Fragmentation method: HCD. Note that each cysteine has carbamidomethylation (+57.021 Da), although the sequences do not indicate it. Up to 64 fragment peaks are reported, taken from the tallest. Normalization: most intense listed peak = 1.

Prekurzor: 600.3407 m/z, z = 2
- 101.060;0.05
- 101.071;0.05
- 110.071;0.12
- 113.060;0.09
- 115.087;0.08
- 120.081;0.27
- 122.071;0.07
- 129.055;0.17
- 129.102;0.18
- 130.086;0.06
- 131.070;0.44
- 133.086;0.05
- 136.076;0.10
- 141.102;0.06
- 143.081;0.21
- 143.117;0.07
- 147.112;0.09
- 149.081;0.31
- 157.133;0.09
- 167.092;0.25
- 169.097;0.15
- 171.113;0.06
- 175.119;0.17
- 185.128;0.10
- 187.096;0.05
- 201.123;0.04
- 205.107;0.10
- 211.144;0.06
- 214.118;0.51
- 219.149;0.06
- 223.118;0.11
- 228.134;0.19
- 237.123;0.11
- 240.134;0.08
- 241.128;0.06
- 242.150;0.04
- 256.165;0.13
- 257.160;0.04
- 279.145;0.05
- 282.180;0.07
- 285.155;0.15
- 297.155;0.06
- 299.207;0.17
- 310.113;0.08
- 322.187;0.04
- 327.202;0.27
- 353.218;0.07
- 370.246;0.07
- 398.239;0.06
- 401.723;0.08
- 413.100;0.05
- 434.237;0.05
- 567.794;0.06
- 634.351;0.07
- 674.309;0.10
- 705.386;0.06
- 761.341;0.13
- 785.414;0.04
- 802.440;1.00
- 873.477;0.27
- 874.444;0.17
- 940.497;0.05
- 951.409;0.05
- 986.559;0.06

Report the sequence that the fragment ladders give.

Precursor record: m/z 600.3407 | charge 2+ | neutral mass 1198.667 Da.

y ladder as read from the C-terminus, with water plus a proton (19.018) as the base:
y1 175.119: +156.101 = R
y 434.237: +259.118 = maybe C(+57.02) + V, or K + M, or M + Q; order not shown
y 634.351: +200.114 = maybe L/I + S, or T + V; order not shown
y 705.386: +71.035 = A
y 802.440: +97.054 = P
y 873.477: +71.037 = A
y 986.559: +113.082 = L/I
Gap from the last y ion to MH+: 213.12 = maybe G + R, or N + V; order not shown

The b ladder begins at 1.007 (a proton) and is read from the N-terminus:
b2 143.081: +142.074 = a gap consistent with A + A
b3 214.118: +71.037 = A
b4 327.202: +113.084 = L/I
b5 398.239: +71.037 = A

Combined: [142.074 Da]ALAPA[200.114 Da][259.118 Da]R. These steps give only the mass of each gap. Each L may be isoleucine.

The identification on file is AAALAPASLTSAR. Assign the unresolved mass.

- AA: calculated 142.074, observed 142.074
- SL: calculated 200.116, observed 200.114
- TSA: calculated 259.117, observed 259.118
Whole peptide: calculated 1198.667 Da, measured 1198.667.

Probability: 99%
Peak labels: 115.09 is a2, 143.08 is b2, 175.12 is y1, 214.12 is b3, 240.13 is APA internal, 256.17 is AAL internal, 282.18 is LAP internal, 299.21 is a4, 327.20 is b4, 353.22 is ALAP internal, 370.25 is a5, 398.24 is b5, 401.72 is y8^2+, 434.24 is y4, 634.35 is y6, 705.39 is y7, 785.41 is y8-NH3, 802.44 is y8, 873.48 is y9, 986.56 is y10